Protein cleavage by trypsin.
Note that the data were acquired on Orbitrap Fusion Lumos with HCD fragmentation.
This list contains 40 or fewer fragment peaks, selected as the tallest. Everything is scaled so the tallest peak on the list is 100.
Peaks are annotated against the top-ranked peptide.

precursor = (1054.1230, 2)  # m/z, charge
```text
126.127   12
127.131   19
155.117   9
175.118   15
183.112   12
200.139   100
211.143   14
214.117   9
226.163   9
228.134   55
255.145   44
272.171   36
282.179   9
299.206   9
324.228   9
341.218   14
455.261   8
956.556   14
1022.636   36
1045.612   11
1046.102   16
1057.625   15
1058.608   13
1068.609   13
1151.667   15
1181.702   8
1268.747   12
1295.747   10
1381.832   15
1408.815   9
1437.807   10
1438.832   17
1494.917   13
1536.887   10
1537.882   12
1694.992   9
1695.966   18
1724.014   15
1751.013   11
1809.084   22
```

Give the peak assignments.
- 200.139: a2+
- 228.134: b2+
- 255.145: y2-NH3+
- 272.171: y2+
- 1022.636: y9+
- 175.118: y1+
- 1151.667: y10+
- 341.218: b3+
- 956.556: b9+
- 211.143: int(PI)
- 1537.882: y13-NH3+ 13C
- 1045.612: parent-NH3++
- 1437.807: y12-NH3+
- 1295.747: b12+
- 1536.887: y13-NH3+
- 1408.815: b13+
- 324.228: int(PII)
- 214.117: int(GGV)
- 455.261: b5+

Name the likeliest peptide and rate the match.
NILGGVVFREPIIISNIPR, probability 99%

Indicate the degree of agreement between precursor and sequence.
Taking 1054.1229 as the calculated m/z, the error equals 0.0 ppm.